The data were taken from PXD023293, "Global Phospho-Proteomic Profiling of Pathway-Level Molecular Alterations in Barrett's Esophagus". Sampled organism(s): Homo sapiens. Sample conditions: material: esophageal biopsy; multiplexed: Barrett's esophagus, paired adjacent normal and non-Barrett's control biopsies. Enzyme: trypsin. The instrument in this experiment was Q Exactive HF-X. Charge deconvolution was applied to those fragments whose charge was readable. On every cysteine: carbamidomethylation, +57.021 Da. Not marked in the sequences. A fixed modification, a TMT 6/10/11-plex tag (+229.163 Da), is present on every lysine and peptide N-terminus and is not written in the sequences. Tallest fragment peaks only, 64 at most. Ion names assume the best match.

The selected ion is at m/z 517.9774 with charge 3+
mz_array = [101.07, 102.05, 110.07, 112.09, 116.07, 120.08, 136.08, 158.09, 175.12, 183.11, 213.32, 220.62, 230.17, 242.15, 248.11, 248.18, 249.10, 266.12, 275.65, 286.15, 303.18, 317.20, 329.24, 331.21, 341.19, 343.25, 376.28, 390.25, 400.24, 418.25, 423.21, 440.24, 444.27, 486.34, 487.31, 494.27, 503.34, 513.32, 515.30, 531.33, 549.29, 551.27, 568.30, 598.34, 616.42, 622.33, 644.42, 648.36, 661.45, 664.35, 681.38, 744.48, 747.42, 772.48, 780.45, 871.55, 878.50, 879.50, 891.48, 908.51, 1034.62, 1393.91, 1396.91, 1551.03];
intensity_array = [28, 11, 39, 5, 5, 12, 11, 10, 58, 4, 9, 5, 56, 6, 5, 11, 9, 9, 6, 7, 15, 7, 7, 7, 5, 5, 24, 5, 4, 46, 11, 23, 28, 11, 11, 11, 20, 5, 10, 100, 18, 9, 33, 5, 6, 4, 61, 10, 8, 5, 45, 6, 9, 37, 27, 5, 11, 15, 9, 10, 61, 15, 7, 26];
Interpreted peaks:
- 175.12: y1
- 303.18: y2
- 440.24: y3
- 220.62: y3(2+)
- 568.30: y4
- 681.38: y5
- 341.19: y5(2+)
- 780.45: y6
- 908.51: y7
- 317.20: b1
- 418.25: b2
- 531.33: b3
- 644.42: b4
- 772.48: b5
- 871.55: b6
- 158.09: y1-NH3
- 286.15: y2-NH3
- 423.21: y3-NH3
- 551.27: y4-NH3
- 664.35: y5-NH3
- 891.48: y7-NH3
- 400.24: b2-H2O
- 513.32: b3-H2O
- 390.25: a2
- 503.34: a3
- 616.42: a4
- 744.48: a5
- 242.15: internal LQ
- 266.12: internal QH
- 101.07: imm. Q
- 110.07: imm. H
- 112.09: imm. R-NH3
- 230.17: intact tag
Assignment: STLLQVLQHQR
Confidence in the match: 99%
Elemental formula: C65[13C]4H119N20[15N]O19
Mass error: +0.5 ppm
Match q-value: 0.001
Protein match: Tetratricopeptide repeat protein 4 (TTC4, O95801)
Protein positions: 344-354
Species: Homo sapiens
Neutral mass: 1550.910 Da